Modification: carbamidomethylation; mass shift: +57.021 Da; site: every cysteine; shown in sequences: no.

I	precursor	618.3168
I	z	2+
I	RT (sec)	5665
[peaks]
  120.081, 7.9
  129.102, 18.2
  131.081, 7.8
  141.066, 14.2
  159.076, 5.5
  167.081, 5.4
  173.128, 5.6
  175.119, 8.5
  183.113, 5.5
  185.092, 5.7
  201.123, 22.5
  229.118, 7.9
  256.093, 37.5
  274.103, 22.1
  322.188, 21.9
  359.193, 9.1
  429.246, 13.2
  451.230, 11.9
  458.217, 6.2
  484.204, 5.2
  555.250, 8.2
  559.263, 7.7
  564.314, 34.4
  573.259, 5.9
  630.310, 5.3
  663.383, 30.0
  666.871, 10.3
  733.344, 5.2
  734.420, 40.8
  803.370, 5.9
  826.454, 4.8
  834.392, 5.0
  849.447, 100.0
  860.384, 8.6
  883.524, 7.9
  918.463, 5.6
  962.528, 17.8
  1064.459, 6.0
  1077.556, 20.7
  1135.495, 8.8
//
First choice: GTDIDAVLEFR (confidence 99%)
PTMs: none | Molecular formula: C54H86N14O19 | Precursor error: -0.3 ppm | Protein match: Adenylate kinase (adk, P9WKF5) | Location: 104-114 | Order not fixed by the main ion series: G1-T2
Fragment annotation: 849.45 [y7]; 734.42 [y6]; 256.09 [b3-H2O]; 564.31 [y4]; 663.38 [y5]; 201.12 [internal DI-CO]; 274.10 [b3]; 322.19 [y2]; 1077.56 [y9]; 962.53 [y8]; 141.07 [b2-H2O]; 451.23 [y3]; 175.12 [y1]; 229.12 [internal DI]; 120.08 [imm F]; 131.08 [a2]; 159.08 [b2]; 484.20 [b5-H2O]

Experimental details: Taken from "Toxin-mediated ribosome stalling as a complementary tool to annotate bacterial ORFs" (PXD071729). Species: Mycobacterium tuberculosis H37Rv. Proteolysis was carried out with trypsin. Instrument: Orbitrap Eclipse.